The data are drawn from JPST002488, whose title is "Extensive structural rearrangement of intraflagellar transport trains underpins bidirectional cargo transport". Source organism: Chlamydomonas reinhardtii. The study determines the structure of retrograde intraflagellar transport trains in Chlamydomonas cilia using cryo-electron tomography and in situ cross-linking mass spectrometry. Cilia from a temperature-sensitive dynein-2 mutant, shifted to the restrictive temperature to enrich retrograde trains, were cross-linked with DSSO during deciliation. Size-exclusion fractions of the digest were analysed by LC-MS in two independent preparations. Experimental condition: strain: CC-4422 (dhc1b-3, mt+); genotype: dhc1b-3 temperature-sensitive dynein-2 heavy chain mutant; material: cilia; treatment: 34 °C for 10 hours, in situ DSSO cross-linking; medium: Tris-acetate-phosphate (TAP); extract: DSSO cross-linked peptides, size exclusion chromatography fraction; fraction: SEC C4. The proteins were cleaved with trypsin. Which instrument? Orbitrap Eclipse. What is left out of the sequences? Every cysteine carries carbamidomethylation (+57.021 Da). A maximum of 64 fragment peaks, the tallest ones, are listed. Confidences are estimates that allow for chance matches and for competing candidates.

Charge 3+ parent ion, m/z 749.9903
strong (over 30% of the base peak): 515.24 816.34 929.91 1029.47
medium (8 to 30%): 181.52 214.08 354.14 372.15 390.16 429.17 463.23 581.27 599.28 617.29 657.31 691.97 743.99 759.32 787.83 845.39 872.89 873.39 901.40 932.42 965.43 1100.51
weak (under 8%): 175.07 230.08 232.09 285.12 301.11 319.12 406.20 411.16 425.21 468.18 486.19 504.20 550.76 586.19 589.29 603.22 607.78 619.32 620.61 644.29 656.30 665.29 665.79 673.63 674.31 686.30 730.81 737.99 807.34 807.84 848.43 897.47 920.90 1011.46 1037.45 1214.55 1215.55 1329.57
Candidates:
- SSGSAGGLGGGMDNAPSTSGHGSSGR [99%]
Modified residues: none
Molecular formula: C85H138N32O38S
Mass error: -3.5 ppm
Share of listed intensity explained: 86%
Bond coverage: 19 of 25
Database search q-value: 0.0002
Source protein: Uncharacterized protein (CHLRE_03g181100v5, A0A2K3DXS8)
Location: 222-247
Protein's organism: Chlamydomonas reinhardtii
Order taken from the database: T18-S19, G20-H21, S23-R26
Ions assigned:
m/z 175.07: b2
m/z 214.08: b3-H2O
m/z 230.08: internal-DN
m/z 232.09: b3
m/z 301.11: b4-H2O
m/z 319.12: b4
m/z 372.15: b5-H2O
m/z 390.16: b5
m/z 406.20: y4
m/z 429.17: b6-H2O
m/z 463.23: y5
m/z 486.19: b7-H2O
m/z 504.20: b7
m/z 515.24: y11++
m/z 550.76: y12++
m/z 589.29: a8
m/z 599.28: b8-H2O
m/z 607.78: y13++
m/z 617.29: b8
m/z 656.30: b9-H2O
m/z 657.31: y7
m/z 665.29: y14++
m/z 665.79: y14++ 13C
m/z 674.31: b9
m/z 691.97: y24+++
m/z 730.81: y15++
m/z 743.99: precursor-H2O+++
m/z 759.32: y16++
m/z 787.83: y17++
m/z 807.34: y18-H2O++
m/z 807.84: y18-NH3++
m/z 816.34: y18++
m/z 845.39: y9
m/z 872.89: y19++
m/z 873.39: y19++ 13C
m/z 901.40: y20++
m/z 920.90: y21-H2O++
m/z 929.91: y21++
m/z 932.42: y10
m/z 965.43: y22++
m/z 1011.46: y11-H2O
m/z 1029.47: y11
m/z 1037.45: y24++
m/z 1100.51: y12
m/z 1214.55: y13
m/z 1215.55: y13 13C
m/z 1329.57: y14